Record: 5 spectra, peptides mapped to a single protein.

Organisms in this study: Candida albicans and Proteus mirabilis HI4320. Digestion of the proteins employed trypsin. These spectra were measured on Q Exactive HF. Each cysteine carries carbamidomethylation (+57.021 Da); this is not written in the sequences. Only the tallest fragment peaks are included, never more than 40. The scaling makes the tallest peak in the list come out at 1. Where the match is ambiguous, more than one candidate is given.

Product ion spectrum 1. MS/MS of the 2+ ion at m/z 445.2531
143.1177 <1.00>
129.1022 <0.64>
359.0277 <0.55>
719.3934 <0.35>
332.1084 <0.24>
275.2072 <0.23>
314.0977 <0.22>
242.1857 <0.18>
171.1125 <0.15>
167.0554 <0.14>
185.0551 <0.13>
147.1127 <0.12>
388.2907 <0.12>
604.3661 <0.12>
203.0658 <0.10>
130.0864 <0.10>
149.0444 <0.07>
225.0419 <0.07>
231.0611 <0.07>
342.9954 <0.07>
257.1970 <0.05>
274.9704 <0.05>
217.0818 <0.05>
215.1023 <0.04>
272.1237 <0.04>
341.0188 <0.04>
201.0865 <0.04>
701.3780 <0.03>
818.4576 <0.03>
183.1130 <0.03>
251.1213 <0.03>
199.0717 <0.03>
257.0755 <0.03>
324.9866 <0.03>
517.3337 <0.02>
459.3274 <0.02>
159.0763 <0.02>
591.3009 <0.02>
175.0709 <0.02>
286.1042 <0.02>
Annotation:
- 147.1127: y1 +K
- 275.2072: y2 +K
- 388.2907: y3 +L
- 517.3337: y4 +E
- 604.3661: y5 +S
- 719.3934: y6 +D
- 818.4576: y7 +V
- 171.1125: b2 +AV
- 129.1022: y1-H2O
- 130.0864: y1-NH3
- 257.1970: y2-H2O
- 701.3780: y6-H2O
- 143.1177: a2
- 175.0709: int(DS-CO)
- 185.0551: int(DS-H2O)
- 199.0717: int(SE-H2O)
- 203.0658: int(DS)
- 215.1023: int(VD)
- 217.0818: int(SE)
- 242.1857: int(LK)
- 314.0977: int(DSE-H2O)
- 332.1084: int(DSE)
Sequence: AVDSELKK
Chance of being right: 99%

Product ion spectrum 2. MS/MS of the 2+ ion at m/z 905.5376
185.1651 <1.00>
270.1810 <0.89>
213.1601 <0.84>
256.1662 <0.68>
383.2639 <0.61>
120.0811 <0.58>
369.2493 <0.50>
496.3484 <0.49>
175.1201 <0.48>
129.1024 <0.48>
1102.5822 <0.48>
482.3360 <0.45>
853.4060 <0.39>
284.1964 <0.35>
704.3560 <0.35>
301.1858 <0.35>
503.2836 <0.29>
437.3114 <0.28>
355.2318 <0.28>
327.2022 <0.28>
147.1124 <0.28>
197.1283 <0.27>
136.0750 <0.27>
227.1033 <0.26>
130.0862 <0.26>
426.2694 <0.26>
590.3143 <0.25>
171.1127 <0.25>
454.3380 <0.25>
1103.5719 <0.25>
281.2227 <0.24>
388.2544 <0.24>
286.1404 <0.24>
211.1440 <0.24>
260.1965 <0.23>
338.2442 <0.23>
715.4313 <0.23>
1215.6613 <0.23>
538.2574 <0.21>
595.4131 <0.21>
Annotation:
- 147.1124: y1 +K
- 260.1965: y2 +L
- 503.2836: y4 +NE
- 590.3143: y5 +S
- 704.3560: y6 +N
- 1102.5822: y10
- 1215.6613: y11 +L
- 213.1601: b2 +VI
- 369.2493: b4 +VG
- 482.3360: b5 +L
- 595.4131: b6 +L
- 129.1024: y1-H2O
- 130.0862: y1-NH3
- 185.1651: a2
- 454.3380: a5
- 270.1810: int(IVG)
- 284.1964: int(GLL)
- 286.1404: int(GEV)
- 327.2022: int(VIN)
- 383.2639: int(IVGL)
Sequence: VIVGLLLGEVINSNELK
Chance of being right: 98%

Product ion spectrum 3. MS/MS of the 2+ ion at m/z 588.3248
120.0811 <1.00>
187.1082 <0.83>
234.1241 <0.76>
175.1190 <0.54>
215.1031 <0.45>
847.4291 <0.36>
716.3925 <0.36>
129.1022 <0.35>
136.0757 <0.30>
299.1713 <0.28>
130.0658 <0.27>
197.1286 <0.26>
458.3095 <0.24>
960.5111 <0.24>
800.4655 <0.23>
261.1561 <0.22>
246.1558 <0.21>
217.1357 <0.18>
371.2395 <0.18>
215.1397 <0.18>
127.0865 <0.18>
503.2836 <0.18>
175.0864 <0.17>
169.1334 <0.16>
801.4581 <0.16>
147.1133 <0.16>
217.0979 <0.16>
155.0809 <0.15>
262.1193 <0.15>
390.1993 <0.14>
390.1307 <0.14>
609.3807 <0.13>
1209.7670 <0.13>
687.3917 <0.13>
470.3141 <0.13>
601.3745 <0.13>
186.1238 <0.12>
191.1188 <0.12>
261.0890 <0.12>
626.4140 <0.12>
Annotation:
- 147.1133: y1 +K
- 261.1561: y2 +N
- 390.1993: y3 +E
- 503.2836: y4 +I
- 262.1193: b2 +NF
- 129.1022: y1-H2O
- 234.1241: a2
- 299.1713: int(INA)
- 120.0811: imm(F)
Sequence: NFINAIIENK
Chance of being right: 99%

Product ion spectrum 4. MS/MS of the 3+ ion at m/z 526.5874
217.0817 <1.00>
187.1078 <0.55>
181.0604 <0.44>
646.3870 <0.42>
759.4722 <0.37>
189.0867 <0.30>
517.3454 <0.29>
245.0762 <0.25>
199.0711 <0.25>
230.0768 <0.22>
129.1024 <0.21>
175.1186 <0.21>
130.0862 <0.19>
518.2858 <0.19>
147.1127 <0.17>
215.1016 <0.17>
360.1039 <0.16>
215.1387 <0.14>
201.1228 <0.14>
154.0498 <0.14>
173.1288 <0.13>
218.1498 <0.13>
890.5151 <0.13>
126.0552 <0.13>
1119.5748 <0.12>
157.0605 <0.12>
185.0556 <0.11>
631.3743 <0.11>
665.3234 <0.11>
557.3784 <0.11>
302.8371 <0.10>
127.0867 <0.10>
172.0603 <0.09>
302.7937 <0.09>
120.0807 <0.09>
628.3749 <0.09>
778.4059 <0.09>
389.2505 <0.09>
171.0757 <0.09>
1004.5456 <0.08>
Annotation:
- 147.1127: y1 +K
- 517.3454: y4 +TLR
- 646.3870: y5 +E
- 759.4722: y6 +L
- 890.5151: y7 +M
- 1004.5456: y8 +N
- 1119.5748: y9 +D
- 245.0762: b2 +DE
- 360.1039: b3 +D
- 129.1024: y1-H2O
- 130.0862: y1-NH3
- 628.3749: y5-H2O
- 217.0817: a2
- 187.1078: int(DV-CO)
- 215.1016: int(DV)
- 215.1387: int(TL)
- 230.0768: int(DN)
Sequence: DEDVDNMLETLRK
Chance of being right: 99%

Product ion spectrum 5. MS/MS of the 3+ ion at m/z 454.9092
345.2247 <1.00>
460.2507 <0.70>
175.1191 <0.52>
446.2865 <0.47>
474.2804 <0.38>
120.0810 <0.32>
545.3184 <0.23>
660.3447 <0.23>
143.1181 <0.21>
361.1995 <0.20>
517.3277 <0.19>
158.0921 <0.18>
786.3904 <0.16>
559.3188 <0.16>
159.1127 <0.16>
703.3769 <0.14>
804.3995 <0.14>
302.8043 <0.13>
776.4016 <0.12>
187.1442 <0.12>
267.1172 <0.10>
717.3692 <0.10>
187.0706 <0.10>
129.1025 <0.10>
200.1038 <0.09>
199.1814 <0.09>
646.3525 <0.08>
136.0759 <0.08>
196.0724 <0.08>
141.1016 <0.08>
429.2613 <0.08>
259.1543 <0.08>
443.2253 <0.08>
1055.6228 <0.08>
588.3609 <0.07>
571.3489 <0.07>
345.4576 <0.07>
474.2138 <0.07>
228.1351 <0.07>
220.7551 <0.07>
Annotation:
- 175.1191: y1 +R
- 345.2247: y3 +GL
- 460.2507: y4 +D
- 559.3188: y5 +V
- 646.3525: y6 +S
- 703.3769: y7 +G
- 361.1995: b3 +RFG
- 474.2804: b4 +I
- 545.3184: b5 +A
- 660.3447: b6 +D
- 717.3692: b7 +G
- 804.3995: b8 +S
- 158.0921: y1-NH3
- 443.2253: y4-NH3
- 786.3904: b8-H2O
- 446.2865: a4
- 517.3277: a5
- 776.4016: a8
- 187.0706: int(AD)
- 120.0810: imm(F)
Sequence: RFGIADGSVDGLR
Chance of being right: 99%

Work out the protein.
Trigger factor (tig, B4EU52, Proteus mirabilis).

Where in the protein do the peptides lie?
AVDSELKK (27-34), NFINAIIENK (74-83), DEDVDNMLETLRK (134-146), RFGIADGSVDGLR (255-267), VIVGLLLGEVINSNELK (345-361).

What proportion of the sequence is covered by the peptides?
Coverage by residue: 61 of 434 (14%).